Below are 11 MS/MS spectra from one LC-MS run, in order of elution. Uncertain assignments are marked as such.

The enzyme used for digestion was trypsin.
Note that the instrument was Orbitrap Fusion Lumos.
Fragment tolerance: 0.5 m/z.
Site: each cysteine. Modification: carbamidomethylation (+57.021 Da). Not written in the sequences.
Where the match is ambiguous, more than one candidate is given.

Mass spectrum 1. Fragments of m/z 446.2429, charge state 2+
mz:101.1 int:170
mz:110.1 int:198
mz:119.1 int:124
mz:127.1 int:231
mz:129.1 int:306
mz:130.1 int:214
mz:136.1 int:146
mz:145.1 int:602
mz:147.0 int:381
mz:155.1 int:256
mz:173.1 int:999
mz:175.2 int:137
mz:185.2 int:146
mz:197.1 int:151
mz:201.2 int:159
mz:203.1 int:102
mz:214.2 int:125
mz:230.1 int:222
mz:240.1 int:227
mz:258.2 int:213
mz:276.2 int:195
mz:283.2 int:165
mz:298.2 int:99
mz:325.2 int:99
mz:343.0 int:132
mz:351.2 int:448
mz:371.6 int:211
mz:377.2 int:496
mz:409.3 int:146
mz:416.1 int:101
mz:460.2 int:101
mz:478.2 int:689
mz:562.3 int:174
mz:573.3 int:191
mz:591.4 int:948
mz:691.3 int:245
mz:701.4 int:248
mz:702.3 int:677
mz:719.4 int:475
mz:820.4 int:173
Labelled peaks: 147.0 = y1 +K, 276.2 = y2 +E, 377.2 = y3 +T, 478.2 = y4 +T, 591.4 = y5 +L, 719.4 = y6 +Q, 820.4 = y7 +T, 173.1 = b2 +AT, 129.1 = y1-18, 258.2 = y2-18, 460.2 = y4-18, 573.3 = y5-18, 701.4 = y6-18, 702.3 = y6-17, 155.1 = b2-18, 283.2 = b3-18, 145.1 = a2
Likeliest peptide: ATQLTTEK
Reliability: secure, 99%

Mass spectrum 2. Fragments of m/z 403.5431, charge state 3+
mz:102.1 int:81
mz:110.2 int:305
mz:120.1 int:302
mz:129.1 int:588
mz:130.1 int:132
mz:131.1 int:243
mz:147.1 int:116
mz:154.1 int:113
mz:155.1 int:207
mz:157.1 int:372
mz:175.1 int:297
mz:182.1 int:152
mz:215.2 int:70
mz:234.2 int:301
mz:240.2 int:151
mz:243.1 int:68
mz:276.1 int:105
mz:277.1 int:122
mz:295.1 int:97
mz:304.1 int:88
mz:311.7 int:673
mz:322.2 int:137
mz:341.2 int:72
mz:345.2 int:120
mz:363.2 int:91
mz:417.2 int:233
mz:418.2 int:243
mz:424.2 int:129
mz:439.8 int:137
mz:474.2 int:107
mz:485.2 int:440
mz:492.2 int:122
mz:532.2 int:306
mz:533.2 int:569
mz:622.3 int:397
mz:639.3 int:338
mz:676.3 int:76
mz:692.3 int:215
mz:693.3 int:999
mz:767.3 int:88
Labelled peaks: 147.1 = y1 +K, 234.2 = y2 +S, 363.2 = y3 +E, 492.2 = y4 +E, 639.3 = y5 +F, 767.3 = y6 +K, 532.2 = b9^2, 129.1 = y1-18, 345.2 = y3-18, 474.2 = y4-18, 439.8 = y7-18^2, 295.1 = b3-18, 182.1 = b2-18 or y3^2, 424.2 = b4-18 or b7^2, 120.1 = imm. F
Likeliest peptide: QALEKFEESK
Reliability: secure, 99%

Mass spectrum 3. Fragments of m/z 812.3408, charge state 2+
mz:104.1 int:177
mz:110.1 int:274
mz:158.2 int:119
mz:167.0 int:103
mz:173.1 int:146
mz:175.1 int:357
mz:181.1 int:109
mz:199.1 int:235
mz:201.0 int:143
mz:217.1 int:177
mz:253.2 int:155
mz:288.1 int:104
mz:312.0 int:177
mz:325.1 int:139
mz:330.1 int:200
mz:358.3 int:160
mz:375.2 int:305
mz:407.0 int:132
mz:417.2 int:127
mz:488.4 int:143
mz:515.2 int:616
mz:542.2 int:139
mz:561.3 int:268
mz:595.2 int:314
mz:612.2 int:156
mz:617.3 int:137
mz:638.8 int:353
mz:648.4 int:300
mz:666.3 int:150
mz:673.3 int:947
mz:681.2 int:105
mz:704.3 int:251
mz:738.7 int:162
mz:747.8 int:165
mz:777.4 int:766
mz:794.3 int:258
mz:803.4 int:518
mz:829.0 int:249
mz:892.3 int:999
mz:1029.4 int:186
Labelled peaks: 175.1 = y1 +R, 288.1 = y2 +L, 375.2 = y3 +S, 561.3 = y5 +SV, 648.4 = y6 +S, 777.4 = y7 +E, 892.3 = y8 +D, 1029.4 = y9 +H, 515.2 = y9^2, 638.8 = y11^2 +SC, 747.8 = y13^2 +SM, 217.1 = b2 +ES, 158.2 = y1-17, 199.1 = b2-18, 330.1 = b3-18, 417.2 = b4-18, 595.2 = b5 or y10^2, 704.3 = a6 or y12^2, 803.4 = precursor-18^2, 104.1 = imm. M, 110.1 = imm. H
Likeliest peptide: ESMSCHDESSVSLR
Reliability: secure, 99%

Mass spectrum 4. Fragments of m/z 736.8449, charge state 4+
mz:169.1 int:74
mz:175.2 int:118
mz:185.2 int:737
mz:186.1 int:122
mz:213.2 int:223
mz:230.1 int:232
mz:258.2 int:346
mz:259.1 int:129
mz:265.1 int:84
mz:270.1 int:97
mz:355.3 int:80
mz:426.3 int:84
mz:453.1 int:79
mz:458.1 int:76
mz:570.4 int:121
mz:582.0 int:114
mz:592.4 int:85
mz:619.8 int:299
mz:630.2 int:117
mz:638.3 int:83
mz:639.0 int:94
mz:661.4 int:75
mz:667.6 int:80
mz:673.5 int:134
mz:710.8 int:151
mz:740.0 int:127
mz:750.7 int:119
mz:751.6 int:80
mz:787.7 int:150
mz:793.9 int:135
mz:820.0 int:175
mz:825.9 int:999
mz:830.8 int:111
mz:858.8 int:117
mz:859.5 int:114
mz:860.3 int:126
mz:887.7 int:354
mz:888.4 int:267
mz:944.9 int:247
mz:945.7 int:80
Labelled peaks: 175.2 = y1 +R, 570.4 = y5, 582.0 = y9^2, 750.7 = y12^2 +SHL, 830.8 = y13^2 +C, 858.8 = y14^2 +G, 887.7 = y15^2 +G, 944.9 = y16^2 +N, 630.2 = y16^3, 740.0 = y19^3 +AEE, 213.2 = b2 +VI, 453.1 = b5-18, 185.2 = a2, 270.1 = b3 or y2-18
Likeliest peptide: VIGSNPCAEENGGCSHLCLYRPQGLR
Reliability: probable, 90%

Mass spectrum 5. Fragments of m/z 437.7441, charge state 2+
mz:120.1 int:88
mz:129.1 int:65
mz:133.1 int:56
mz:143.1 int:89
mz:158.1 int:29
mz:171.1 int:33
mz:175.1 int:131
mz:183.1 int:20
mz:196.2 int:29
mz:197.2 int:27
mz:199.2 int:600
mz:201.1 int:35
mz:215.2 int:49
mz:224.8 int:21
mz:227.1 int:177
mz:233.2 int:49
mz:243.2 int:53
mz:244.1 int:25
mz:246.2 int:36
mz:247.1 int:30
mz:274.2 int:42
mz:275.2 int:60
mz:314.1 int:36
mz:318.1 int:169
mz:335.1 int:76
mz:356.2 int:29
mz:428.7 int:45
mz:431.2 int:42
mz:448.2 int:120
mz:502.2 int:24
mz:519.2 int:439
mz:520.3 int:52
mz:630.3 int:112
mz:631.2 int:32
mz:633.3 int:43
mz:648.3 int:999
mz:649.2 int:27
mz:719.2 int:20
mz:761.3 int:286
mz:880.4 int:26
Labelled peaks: 175.1 = y1 +R, 335.1 = y2 +C, 448.2 = y3 +L, 519.2 = y4 +A, 648.3 = y5 +E, 761.3 = y6 +L, 227.1 = b2 +LL, 356.2 = b3 +E, 158.1 = y1-17, 318.1 = y2-17, 431.2 = y3-17, 502.2 = y4-17, 630.3 = y5-18, 199.2 = a2, 428.7 = precursor-18^2, 520.3 = y4 iso1, 649.2 = y5 iso1
Likeliest peptide: LLEALCR
Reliability: secure, 99%

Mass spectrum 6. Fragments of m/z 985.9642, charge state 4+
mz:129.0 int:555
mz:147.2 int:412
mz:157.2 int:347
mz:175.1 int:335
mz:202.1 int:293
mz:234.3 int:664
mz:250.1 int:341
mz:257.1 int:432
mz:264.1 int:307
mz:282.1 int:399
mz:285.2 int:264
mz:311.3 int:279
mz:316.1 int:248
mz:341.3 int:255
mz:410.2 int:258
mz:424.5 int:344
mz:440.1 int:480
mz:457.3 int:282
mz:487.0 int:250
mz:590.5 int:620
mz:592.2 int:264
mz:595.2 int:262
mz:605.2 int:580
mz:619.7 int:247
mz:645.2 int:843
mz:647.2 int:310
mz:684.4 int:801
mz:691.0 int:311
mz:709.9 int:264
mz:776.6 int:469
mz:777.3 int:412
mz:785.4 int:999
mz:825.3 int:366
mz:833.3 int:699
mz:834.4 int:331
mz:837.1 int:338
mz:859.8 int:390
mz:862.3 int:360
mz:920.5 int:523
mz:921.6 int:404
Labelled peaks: 147.2 = y1 +K, 234.3 = y2 +S, 590.5 = y5 +DQL, 776.6 = y6 +W, 833.3 = y7 +G, 920.5 = y8 +S, 257.1 = b2 +KQ, 684.4 = b6, 645.2 = b12^2, 785.4 = b15^2 +PPS, 457.3 = y4-18, 129.0 = y1-18 or b2^2, 834.4 = y7 iso1
Likeliest peptide: KQQSLVPAHPMAPPSPSTTSSNNNSSSSSNSGWDQLSK
Reliability: probable, 90%

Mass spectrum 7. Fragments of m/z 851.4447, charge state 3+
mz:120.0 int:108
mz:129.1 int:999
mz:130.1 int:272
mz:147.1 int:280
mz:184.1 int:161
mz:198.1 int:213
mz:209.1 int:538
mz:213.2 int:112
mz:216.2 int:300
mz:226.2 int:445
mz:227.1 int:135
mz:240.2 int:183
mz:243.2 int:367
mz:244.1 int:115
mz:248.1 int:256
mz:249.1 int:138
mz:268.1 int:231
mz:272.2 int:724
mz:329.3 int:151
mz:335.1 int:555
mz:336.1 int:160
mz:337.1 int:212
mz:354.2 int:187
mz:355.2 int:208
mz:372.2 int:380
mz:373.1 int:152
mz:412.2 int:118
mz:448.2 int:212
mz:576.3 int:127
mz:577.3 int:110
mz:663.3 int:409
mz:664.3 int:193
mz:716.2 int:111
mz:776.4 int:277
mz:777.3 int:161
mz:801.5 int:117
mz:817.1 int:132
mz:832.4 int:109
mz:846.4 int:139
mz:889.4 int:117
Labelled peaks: 147.1 = y1 +K, 248.1 = y2 +T, 335.1 = y3 +S, 448.2 = y4 +I, 576.3 = y5 +Q, 663.3 = y6 +S, 776.4 = y7 +L, 243.2 = b2 +NK, 372.2 = b3 +E, 832.4 = b14^2, 129.1 = y1-18, 354.2 = b3-18, 355.2 = b3-17, 889.4 = y8 or b15^2, 120.0 = imm. F, 664.3 = y6 iso1, 777.3 = y7 iso1
Likeliest peptide: NKEFSQTLENEKNTLLSQISTK
Reliability: probable, 90%

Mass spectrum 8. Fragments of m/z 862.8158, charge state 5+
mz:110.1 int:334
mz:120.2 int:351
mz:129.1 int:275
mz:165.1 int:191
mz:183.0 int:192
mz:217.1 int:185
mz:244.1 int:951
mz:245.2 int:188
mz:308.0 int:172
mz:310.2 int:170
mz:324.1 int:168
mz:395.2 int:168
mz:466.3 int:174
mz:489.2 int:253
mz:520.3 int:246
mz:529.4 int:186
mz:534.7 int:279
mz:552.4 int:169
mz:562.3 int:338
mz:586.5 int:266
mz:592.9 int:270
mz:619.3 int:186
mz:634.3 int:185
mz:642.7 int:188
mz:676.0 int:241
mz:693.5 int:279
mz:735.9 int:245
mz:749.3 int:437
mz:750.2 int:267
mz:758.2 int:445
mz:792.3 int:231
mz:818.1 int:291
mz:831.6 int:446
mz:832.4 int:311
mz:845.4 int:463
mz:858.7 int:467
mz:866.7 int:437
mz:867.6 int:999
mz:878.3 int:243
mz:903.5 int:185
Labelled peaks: 244.1 = y2 +PK, 634.3 = y6, 749.3 = y7 +D, 878.3 = y8 +E, 586.5 = b11^2, 642.7 = b12^2 +L, 693.5 = b13^2 +T, 758.2 = b14^2 +E, 831.6 = b15^2 +F, 866.7 = b16^2 +A, 818.1 = b23^3, 129.1 = y1-18, 110.1 = imm. H, 120.2 = imm. F, 750.2 = y7 iso1
Likeliest peptide: KSNTQGPAYSHLTEFAPPPTPMVDHLVASNPFEDDFGAPK
Reliability: probable, 90%

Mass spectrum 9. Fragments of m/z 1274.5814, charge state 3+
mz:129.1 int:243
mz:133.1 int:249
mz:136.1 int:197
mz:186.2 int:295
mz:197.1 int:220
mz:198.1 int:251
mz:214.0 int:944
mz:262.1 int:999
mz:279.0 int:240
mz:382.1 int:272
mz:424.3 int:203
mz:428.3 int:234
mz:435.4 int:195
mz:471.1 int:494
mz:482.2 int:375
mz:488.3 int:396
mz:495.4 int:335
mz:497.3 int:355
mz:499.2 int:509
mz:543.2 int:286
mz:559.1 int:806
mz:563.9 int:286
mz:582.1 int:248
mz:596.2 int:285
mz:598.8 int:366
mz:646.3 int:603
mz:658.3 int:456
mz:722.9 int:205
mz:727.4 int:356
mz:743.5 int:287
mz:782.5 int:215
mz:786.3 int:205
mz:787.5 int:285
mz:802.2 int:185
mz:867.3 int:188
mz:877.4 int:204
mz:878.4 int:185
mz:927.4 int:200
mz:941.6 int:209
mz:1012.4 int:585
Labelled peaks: 262.1 = y2 +SR, 488.3 = y4 +PE, 559.1 = y5 +A, 658.3 = y6 +V, 786.3 = y7 +Q, 1012.4 = y9 +PE, 598.8 = y11^2 +AL, 877.4 = y16^2, 927.4 = b7, 499.2 = b4-17, 214.0 = a2, 136.1 = imm. Y
Likeliest peptide: QICNM(+15.99)YTMYSMMNVGQTAEKVEALPEQVAPESR
Reliability: favoured, 70%
Other possibilities: QICNMYTM(+15.99)YSMMNVGQTAEKVEALPEQVAPESR, outside chance, 5%; QICNMYTMYSM(+15.99)MNVGQTAEKVEALPEQVAPESR, outside chance, 5%; QICNMYTMYSMM(+15.99)NVGQTAEKVEALPEQVAPESR, outside chance, 5%

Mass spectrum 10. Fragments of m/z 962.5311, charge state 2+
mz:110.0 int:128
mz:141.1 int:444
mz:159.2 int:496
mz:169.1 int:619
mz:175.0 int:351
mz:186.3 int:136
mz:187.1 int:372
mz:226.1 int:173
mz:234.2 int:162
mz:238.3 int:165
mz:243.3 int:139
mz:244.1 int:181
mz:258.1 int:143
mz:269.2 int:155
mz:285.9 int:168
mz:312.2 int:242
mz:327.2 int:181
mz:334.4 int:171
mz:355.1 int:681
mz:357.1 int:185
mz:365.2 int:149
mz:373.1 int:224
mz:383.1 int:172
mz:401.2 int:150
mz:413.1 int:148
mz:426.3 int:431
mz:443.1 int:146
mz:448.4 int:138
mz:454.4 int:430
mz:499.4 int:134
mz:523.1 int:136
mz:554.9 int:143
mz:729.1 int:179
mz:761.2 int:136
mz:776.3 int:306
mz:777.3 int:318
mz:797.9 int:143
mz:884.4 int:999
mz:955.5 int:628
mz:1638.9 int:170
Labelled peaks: 175.0 = y1 +R, 884.4 = y8, 955.5 = y9 +A, 1638.9 = y15, 187.1 = b2 +SV, 285.9 = b3 +V, 383.1 = b4 +P, 169.1 = b2-18, 365.2 = b4-18, 258.1 = a3, 355.1 = a4
Likeliest peptide: SVVPAWVTEAPVATLEVR
Reliability: probable, 90%

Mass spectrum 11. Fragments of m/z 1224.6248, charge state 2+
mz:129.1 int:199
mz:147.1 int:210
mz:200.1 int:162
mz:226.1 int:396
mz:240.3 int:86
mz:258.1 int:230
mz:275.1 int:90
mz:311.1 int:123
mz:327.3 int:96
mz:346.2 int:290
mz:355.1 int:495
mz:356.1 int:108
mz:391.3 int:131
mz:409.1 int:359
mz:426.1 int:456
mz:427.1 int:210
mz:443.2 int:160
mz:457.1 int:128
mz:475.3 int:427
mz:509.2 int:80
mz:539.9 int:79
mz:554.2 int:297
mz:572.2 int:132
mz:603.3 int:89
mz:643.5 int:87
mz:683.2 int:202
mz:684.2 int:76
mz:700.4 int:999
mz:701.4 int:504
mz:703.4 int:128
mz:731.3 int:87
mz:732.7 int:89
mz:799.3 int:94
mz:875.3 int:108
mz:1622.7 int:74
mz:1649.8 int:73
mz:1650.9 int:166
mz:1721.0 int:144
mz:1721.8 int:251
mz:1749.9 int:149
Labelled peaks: 147.1 = y1 +K, 275.1 = y2 +Q, 346.2 = y3 +A, 475.3 = y4 +E, 603.3 = y5 +Q, 700.4 = y6 +P, 799.3 = y7 +V, 703.4 = b6, 1649.8 = b14, 129.1 = y1-18, 258.1 = y2-17, 457.1 = y4-18, 683.2 = y6-17, 409.1 = b4-18, 572.2 = b5-18, 643.5 = b11-18^2, 1721.0 = a15, 684.2 = y6-17 iso1, 701.4 = y6 iso1
Likeliest peptide: (-17.03)-QLTTYLTDRIDAFQVPQEAQK
Reliability: probable, 90%